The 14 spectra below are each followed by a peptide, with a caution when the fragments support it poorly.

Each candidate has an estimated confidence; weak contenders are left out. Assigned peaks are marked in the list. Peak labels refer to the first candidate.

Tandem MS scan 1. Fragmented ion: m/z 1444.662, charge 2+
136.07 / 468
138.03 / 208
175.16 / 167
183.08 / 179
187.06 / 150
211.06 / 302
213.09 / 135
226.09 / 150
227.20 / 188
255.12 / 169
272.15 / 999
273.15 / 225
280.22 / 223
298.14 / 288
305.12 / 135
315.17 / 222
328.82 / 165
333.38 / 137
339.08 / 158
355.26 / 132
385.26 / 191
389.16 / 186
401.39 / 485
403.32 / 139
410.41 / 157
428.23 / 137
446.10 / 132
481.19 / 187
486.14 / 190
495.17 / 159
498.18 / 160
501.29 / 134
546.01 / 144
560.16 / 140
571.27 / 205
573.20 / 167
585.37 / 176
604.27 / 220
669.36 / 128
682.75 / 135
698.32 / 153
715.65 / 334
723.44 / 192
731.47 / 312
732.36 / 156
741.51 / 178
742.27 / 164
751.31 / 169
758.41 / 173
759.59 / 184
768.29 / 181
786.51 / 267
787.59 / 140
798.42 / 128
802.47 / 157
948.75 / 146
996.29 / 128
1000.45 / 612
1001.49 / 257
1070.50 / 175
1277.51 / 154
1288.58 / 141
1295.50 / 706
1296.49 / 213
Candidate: no confident match

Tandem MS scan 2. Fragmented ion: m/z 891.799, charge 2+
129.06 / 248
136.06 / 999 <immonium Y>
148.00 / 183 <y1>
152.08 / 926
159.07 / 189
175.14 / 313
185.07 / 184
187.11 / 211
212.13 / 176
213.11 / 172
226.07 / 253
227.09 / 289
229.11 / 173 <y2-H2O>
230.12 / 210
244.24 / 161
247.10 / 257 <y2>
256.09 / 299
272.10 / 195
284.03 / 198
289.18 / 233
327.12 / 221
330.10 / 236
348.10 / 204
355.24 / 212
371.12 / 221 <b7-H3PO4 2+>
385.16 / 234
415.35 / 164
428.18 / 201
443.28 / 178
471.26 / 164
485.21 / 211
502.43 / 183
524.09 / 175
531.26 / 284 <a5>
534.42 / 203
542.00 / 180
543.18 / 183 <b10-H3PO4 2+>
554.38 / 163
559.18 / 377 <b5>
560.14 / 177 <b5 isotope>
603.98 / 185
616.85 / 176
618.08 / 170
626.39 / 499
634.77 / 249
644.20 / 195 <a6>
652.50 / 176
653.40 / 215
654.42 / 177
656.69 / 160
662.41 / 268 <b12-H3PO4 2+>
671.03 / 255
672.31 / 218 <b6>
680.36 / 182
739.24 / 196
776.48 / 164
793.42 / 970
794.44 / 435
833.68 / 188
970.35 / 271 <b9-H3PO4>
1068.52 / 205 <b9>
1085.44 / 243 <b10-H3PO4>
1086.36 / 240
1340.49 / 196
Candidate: GSNYHLS[Phospho]DNDAS[Phospho]DVE, probability 99%

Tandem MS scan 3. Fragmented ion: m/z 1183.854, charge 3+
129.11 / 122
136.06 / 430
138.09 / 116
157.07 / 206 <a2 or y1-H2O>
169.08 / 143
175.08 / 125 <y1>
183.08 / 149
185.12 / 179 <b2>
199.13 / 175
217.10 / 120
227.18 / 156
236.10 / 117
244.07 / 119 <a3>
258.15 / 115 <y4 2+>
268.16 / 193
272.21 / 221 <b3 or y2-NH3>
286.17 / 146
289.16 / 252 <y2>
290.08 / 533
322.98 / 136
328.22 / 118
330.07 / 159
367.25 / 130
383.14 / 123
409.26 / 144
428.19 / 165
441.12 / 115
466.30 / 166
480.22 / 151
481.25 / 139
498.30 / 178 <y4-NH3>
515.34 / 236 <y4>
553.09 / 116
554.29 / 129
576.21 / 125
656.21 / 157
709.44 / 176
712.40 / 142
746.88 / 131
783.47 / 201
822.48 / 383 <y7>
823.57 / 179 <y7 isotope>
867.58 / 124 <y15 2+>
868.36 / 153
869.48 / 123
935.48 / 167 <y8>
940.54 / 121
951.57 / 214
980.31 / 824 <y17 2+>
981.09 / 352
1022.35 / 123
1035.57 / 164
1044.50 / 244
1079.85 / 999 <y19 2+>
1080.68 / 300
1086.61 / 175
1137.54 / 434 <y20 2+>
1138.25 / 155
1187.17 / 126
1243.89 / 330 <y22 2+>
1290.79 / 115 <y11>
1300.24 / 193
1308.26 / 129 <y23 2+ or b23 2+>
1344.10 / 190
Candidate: SPSS[Phospho]ES[Phospho]EAENVDAQPQSTVRPEEIPPIPENR, probability 30% / SPS[Phospho]SES[Phospho]EAENVDAQPQSTVRPEEIPPIPENR, probability 20% / SPS[Phospho]S[Phospho]ESEAENVDAQPQSTVRPEEIPPIPENR, probability 15% / S[Phospho]PSSES[Phospho]EAENVDAQPQSTVRPEEIPPIPENR, probability 10% / another sequence or form, probability 25%

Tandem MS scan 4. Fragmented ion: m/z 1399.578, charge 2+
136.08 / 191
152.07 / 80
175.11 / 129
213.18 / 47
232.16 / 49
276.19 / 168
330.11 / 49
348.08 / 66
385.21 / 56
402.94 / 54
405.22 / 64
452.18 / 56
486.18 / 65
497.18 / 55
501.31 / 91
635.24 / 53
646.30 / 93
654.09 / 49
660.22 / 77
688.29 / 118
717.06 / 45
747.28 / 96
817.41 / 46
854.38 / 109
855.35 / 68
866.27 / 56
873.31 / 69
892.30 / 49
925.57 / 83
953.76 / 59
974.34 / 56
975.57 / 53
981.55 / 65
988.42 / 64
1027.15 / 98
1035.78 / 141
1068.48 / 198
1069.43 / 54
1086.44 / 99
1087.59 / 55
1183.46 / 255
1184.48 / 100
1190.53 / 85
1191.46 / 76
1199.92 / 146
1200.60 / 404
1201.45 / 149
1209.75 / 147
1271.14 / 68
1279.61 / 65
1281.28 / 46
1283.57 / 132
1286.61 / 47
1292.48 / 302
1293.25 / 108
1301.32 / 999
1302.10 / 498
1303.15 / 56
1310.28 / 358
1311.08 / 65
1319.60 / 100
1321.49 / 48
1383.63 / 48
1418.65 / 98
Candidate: unidentified

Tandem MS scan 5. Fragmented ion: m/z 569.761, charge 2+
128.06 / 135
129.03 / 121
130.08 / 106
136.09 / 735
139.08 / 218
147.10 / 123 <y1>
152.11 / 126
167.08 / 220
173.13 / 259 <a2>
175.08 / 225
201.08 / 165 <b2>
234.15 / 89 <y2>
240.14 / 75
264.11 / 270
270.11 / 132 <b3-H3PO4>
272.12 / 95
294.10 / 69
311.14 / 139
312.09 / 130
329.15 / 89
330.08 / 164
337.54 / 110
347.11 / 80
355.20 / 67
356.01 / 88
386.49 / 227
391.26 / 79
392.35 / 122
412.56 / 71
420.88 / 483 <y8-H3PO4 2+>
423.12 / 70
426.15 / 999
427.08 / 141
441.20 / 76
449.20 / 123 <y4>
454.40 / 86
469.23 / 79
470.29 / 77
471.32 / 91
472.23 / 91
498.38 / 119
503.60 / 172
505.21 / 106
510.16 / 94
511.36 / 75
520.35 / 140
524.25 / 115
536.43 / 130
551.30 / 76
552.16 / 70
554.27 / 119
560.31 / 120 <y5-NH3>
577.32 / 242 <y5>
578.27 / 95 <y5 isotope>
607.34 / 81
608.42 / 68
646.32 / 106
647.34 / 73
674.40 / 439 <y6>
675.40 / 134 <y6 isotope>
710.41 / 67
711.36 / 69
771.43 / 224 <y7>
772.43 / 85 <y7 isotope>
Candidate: SLS[Phospho]PPQSQSK, probability 98%

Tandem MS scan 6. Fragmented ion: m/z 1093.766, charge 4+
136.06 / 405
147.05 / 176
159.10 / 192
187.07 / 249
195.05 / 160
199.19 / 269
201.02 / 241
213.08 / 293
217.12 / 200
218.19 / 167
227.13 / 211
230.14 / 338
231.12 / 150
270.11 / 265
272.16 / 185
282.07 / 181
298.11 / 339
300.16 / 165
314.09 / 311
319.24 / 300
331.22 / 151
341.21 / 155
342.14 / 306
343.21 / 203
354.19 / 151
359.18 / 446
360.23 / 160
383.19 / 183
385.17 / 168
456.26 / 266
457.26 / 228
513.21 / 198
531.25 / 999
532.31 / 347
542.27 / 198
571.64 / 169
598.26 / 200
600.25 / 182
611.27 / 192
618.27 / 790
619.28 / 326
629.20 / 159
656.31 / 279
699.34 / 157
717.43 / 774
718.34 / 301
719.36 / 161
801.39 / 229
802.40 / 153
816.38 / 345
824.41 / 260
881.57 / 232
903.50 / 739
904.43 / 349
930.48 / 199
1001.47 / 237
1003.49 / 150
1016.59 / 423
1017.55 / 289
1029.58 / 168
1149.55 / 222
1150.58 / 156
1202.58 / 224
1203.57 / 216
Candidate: not identified

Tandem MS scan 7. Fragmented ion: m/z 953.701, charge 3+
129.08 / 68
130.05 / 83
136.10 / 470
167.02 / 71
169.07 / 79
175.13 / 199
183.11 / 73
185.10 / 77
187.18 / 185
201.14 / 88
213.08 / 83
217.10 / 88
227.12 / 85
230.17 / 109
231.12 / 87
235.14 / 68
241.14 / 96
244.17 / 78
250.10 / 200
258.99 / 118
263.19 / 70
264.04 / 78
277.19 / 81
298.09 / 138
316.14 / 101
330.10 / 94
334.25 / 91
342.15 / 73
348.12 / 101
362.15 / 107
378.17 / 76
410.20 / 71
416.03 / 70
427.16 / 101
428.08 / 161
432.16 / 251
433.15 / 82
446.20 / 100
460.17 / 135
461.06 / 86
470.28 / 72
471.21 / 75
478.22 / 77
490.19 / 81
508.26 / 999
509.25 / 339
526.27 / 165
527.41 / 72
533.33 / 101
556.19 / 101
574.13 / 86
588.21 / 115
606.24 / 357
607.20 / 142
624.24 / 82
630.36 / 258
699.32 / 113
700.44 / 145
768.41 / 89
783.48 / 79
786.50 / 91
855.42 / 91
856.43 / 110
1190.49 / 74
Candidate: no reliable match

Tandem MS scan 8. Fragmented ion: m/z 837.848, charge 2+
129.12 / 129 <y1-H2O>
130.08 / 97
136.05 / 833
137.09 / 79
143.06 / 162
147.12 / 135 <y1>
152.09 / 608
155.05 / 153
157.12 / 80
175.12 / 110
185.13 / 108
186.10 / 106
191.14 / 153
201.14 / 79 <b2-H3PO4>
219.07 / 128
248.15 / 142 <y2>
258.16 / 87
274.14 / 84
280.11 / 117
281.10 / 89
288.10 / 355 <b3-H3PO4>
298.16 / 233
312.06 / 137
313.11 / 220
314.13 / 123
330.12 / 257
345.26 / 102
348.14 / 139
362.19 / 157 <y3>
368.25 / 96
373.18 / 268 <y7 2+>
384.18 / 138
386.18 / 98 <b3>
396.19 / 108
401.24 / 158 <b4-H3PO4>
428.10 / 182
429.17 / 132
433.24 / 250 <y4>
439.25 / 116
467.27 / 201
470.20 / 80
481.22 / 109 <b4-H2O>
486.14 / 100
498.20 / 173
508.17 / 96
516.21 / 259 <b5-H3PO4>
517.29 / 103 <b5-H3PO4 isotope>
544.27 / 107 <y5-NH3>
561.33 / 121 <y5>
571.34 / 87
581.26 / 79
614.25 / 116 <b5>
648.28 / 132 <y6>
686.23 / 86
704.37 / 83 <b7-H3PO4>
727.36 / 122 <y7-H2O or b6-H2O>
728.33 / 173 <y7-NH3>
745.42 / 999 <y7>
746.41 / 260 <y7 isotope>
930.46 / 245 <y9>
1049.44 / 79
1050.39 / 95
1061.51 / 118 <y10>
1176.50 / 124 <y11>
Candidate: S[Phospho]MSLDMGQPSQANTK, probability 55% / SMS[Phospho]LDMGQPSQANTK, probability 45%

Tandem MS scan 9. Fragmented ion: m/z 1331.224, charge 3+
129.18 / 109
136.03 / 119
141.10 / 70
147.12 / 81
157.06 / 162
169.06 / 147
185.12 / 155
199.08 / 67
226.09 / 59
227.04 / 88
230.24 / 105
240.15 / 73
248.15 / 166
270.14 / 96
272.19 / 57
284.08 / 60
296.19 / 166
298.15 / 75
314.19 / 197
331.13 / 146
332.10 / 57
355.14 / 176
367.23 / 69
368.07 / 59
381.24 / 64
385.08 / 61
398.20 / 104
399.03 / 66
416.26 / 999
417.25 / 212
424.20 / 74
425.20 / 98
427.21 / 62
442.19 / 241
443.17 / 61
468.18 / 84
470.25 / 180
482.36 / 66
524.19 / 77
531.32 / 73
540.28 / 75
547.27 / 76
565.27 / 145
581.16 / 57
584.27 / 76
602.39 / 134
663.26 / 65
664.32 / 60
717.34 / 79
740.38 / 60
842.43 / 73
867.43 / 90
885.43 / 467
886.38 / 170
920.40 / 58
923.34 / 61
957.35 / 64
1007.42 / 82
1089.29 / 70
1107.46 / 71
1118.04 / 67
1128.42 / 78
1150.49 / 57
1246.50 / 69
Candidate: no peptide assigned

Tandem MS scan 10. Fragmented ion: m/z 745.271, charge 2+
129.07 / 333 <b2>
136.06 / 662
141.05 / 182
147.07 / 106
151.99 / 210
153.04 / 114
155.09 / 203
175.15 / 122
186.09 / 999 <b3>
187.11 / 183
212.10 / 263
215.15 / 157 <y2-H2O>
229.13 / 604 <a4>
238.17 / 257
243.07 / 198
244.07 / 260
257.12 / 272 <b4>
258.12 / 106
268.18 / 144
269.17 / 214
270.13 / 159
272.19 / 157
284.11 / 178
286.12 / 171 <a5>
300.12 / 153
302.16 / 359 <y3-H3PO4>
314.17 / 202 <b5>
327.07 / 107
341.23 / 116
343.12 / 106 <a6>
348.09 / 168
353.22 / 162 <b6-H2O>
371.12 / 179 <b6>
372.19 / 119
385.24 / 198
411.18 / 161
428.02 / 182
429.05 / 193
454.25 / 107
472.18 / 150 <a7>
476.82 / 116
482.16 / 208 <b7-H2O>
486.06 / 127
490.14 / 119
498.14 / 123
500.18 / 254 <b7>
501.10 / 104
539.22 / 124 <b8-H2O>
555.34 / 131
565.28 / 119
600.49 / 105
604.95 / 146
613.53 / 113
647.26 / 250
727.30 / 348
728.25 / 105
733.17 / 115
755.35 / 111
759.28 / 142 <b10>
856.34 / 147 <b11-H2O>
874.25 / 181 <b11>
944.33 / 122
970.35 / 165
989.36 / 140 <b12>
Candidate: AGGAGGEGSDDDTS[Phospho]LT, probability 65% / AGGAGGEGSDDDT[Phospho]SLT, probability 25% / AGGAGGEGSDDDTSLT[Phospho], probability 10%

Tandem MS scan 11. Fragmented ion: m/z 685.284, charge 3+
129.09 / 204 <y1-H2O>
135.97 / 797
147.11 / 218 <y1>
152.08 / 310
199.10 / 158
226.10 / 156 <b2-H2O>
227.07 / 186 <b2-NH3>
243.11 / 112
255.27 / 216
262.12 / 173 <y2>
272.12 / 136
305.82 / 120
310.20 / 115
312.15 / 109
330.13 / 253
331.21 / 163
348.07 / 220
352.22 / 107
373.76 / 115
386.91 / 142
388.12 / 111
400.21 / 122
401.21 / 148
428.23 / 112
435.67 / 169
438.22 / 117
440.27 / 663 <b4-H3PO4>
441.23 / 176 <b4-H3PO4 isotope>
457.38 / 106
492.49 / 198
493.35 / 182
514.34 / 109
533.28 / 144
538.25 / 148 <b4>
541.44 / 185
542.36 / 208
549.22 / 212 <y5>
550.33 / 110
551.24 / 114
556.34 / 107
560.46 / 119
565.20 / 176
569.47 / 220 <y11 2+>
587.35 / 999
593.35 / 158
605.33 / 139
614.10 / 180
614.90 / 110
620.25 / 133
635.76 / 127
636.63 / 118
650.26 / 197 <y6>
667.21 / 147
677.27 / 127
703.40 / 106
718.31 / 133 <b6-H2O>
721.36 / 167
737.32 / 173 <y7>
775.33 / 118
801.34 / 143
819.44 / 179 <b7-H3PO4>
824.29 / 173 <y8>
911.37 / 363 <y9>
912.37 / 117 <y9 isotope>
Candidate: SRLT[Phospho]PTT[Phospho]PESSSTGTEDK, probability 50% / S[Phospho]RLTPTT[Phospho]PESSSTGTEDK, probability 20% / SRLT[Phospho]PT[Phospho]TPESSSTGTEDK, probability 15% / S[Phospho]RLTPT[Phospho]TPESSSTGTEDK, probability 5%

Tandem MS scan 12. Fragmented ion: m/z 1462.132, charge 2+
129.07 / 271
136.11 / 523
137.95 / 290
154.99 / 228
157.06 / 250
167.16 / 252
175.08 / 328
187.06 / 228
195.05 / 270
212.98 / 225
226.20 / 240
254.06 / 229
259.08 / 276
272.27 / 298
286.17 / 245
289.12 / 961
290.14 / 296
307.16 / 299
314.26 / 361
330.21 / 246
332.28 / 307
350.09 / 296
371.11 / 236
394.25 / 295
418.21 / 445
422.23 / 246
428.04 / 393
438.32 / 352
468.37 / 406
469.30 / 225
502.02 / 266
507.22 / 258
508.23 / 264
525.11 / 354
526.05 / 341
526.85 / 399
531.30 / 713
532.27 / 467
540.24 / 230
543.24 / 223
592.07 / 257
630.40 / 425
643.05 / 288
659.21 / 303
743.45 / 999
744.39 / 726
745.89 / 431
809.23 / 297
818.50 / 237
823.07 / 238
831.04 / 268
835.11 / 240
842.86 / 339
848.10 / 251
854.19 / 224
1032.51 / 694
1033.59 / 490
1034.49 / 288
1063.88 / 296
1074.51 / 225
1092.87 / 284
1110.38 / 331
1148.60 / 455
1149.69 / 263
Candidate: unidentified

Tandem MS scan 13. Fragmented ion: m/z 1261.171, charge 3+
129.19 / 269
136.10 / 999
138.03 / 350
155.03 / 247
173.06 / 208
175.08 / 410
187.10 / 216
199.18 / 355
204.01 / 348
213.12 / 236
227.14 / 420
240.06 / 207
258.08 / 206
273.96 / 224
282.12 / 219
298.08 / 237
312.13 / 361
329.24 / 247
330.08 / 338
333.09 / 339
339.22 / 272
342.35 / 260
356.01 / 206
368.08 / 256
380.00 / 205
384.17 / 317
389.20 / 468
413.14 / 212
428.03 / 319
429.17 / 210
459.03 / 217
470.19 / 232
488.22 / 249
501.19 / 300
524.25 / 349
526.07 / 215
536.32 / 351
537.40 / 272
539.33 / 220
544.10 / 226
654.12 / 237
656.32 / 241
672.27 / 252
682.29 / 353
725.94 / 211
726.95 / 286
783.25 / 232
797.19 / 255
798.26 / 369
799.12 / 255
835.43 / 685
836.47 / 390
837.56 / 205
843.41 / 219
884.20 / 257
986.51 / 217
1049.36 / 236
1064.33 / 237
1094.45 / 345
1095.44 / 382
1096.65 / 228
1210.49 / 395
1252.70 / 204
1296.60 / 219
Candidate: no reliable match

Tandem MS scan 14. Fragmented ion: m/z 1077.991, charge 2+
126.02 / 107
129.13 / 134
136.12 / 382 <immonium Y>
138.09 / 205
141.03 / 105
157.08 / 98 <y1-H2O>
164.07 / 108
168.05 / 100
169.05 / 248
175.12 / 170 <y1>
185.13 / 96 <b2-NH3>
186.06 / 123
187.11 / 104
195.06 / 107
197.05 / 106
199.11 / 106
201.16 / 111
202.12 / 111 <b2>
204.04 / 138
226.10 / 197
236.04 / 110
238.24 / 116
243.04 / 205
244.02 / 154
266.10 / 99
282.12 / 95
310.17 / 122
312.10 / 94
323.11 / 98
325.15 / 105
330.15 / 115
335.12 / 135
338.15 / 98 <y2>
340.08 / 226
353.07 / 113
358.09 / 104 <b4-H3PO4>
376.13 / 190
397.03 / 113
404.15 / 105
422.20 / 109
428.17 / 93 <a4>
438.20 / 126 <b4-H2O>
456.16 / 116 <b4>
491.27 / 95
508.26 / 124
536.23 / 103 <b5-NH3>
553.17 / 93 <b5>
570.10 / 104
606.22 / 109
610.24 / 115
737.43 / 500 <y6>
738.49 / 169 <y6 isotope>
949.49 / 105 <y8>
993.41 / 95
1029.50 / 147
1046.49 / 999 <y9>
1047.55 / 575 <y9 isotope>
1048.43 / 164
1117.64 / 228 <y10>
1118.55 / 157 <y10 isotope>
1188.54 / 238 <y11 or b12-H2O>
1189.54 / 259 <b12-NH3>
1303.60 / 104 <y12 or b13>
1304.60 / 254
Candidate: NSSS[Phospho]PVSLDAAPPDSVNVYR, probability 70% / NSSSPVS[Phospho]LDAAPPDSVNVYR, probability 10% / NS[Phospho]SSPVSLDAAPPDSVNVYR, probability 10% / NSS[Phospho]SPVSLDAAPPDSVNVYR, probability 10%

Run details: This one is from Mus musculus. Which instrument? Orbitrap Fusion Lumos. Fragment masses are of low resolution, good to about 0.5 m/z.